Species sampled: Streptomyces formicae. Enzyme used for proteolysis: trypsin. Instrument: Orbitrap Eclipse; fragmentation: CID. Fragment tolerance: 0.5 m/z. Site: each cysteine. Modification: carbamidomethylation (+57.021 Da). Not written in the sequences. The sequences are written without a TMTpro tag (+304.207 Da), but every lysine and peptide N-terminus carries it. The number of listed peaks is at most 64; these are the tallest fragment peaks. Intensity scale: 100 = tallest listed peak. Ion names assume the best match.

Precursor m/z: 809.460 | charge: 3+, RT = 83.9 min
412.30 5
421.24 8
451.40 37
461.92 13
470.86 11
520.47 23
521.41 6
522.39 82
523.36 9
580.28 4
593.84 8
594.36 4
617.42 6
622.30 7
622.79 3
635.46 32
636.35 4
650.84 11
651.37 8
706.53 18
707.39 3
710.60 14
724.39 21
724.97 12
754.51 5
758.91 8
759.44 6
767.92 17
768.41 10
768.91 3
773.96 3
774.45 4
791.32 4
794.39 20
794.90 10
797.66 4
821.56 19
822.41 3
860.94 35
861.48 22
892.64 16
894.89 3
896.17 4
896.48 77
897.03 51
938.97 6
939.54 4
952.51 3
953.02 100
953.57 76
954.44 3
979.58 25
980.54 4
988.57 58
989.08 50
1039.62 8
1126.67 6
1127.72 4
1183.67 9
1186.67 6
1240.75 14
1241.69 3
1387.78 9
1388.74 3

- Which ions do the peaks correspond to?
  451.40 -> y1 +K; 522.39 -> y2 +A; 635.46 -> y3 +I; 706.53 -> y4 +A; 821.56 -> y5 +D; 892.64 -> y6 +A; 979.58 -> y7 +S; 1126.67 -> y8 +F; 1183.67 -> y9 +G; 1240.75 -> y10 +G; 1387.78 -> y11 +F; 617.42 -> b4; 754.51 -> b5 +H; 421.24 -> b6++ +S; 470.86 -> b7++ +V; 1039.62 -> b8 +V; 520.47 -> b8++; 1186.67 -> b9 +F; 593.84 -> b9++; 650.84 -> b11++ +GG; 724.39 -> b12++ +F; 767.92 -> b13++ +S; 860.94 -> b15++ +AD; 896.48 -> b16++ +A; 953.02 -> b17++ +I; 988.57 -> b18++ +A; 758.91 -> b13-H2O++; 794.39 -> b14-H2O++; 523.36 -> y2 isotope; 636.35 -> y3 isotope; 707.39 -> y4 isotope; 822.41 -> y5 isotope; 980.54 -> y7 isotope; 1127.72 -> y8 isotope; 1241.69 -> y10 isotope; 1388.74 -> y11 isotope

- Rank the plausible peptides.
    IGAAHSVVFGGFSADAIAK (near certain, 99%)

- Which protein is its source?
  Acetyl-coenzyme A synthetase (acsA, A0A291QD06), residues 157 to 175.

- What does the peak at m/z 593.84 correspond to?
  The ion at m/z 593.84 is b9++, corresponding to the first 9 residues (IGAAHSVVF), charge 2+.

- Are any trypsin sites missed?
  No.

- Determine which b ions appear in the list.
  b4, b5, b6, b7, b8, b9, b11, b12, b13, b15, b16, b17 and b18.